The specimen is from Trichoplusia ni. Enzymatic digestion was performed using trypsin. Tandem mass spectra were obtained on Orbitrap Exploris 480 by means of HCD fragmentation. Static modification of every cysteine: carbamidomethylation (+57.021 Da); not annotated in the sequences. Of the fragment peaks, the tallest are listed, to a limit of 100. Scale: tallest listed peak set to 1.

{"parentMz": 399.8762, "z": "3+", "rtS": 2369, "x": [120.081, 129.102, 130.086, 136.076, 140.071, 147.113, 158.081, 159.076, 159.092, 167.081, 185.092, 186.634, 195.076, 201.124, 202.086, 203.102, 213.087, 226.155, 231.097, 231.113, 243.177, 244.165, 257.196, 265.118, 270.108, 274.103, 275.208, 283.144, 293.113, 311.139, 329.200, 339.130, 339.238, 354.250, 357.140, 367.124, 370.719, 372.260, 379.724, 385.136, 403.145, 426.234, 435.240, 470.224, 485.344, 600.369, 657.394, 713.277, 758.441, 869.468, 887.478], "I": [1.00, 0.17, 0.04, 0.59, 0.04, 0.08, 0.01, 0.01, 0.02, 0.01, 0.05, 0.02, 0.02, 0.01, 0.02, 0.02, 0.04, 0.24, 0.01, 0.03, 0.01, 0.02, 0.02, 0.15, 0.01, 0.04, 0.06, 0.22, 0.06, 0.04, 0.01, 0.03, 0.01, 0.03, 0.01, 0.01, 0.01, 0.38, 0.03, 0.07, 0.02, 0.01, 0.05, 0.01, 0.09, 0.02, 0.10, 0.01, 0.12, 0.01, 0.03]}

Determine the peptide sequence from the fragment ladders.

Precursor neutral mass is 1196.607 Da (m/z 399.8762, charge state 3+).

y ions, from the C-terminus, starting at water plus a proton (19.018):
y1 147.113: +128.095 = K
y2 275.208: +128.095 = K
y3 372.260: +97.052 = P
y4 485.344: +113.084 = L/I
y5 600.369: +115.025 = D
y6 657.394: +57.025 = G
y7 758.441: +101.047 = T
y8 887.478: +129.037 = E
Remaining mass between the last y ion and MH+: 310.14 = a gap that could be F + Y

In the b series, reading runs from the N-terminus and begins at a proton (1.007):
b2 311.139: +310.132 = a gap that could be F + Y
b? 713.277: +402.138 = an unread stretch

Reading, N- to C-terminus: [310.132 Da]ETGDLPKK (unresolved stretches are given as masses). Any L could be I.

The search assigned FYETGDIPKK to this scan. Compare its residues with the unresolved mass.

Gap 310.132 -> FY (310.132)
The whole peptide comes to 1196.608 Da, against 1196.607 measured.

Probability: 0.99
Ion assignments: 120.08 = Imm-F, 129.10 = y1-H2O, 130.09 = y1-NH3, 136.08 = Imm-Y, 147.11 = y1, 159.08 = int. TG, 186.63 = y3++, 203.10 = int. ET-CO, 213.09 = int. ET-H2O, 226.16 = int. PK, 231.10 = int. ET, 243.18 = y4++, 257.20 = y2-H2O, 265.12 = int. YE-CO, 274.10 = int. TGD, 275.21 = y2, 283.14 = a2, 293.11 = int. YE, 311.14 = b2, 329.20 = y6++, 339.24 = int. IPK, 354.25 = y3-H2O, 370.72 = y7-H2O++, 372.26 = y3, 379.72 = y7++, 403.15 = int. ETGD, 435.24 = y8-H2O++, 485.34 = y4, 600.37 = y5, 657.39 = y6, 713.28 = b6, 758.44 = y7, 869.47 = y8-H2O, 887.48 = y8